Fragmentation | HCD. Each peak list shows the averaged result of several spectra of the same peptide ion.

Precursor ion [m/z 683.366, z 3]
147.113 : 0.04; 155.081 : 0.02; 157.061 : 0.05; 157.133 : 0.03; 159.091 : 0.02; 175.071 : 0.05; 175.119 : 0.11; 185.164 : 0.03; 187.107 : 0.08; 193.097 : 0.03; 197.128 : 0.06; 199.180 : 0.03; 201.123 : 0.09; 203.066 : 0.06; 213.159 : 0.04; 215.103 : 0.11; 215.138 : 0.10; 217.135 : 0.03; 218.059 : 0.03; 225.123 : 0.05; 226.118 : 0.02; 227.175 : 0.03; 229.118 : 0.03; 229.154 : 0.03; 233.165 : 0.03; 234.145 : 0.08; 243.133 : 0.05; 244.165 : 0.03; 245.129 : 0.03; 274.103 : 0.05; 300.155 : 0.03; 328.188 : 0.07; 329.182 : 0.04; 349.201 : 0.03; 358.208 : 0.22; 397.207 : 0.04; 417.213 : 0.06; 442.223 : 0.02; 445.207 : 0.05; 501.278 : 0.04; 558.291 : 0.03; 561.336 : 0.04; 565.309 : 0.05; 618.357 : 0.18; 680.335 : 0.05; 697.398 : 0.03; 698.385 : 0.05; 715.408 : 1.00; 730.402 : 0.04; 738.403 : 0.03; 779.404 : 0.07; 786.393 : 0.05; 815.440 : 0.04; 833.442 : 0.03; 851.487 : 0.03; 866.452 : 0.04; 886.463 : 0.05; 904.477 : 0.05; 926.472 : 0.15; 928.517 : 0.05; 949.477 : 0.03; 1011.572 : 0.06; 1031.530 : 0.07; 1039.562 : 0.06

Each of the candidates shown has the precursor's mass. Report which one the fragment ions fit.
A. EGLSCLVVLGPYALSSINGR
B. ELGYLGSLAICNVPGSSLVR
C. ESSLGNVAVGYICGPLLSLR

Choice B (ELGYLGSLAICNVPGSSLVR).

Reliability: 0.99
Annotation: 715.408 -> y7, 358.208 -> y7 2+, 618.357 -> y6, 175.119 -> y1, 215.138 -> a2, 201.123 -> int SL, 1031.530 -> y10, 197.128 -> int VP, 445.207 -> b4-H2O, 886.463 -> b9-H2O, 698.385 -> y7-NH3, 243.133 -> b2, 225.123 -> b2-H2O, 928.517 -> y9, 157.061 -> int SS-H2O, 904.477 -> b9, 175.071 -> int SS, 561.336 -> y5, 866.452 -> y17-NH3 2+, 213.159 -> int LV, 329.182 -> int GSLA, 185.164 -> int LV-CO, 558.291 -> b5-H2O, 218.059 -> int CN, 697.398 -> y7-H2O, 300.155 -> b3, 349.201 -> y7-H2O 2+, 833.442 -> b8, 442.223 -> int PGSSL, 155.081 -> int PG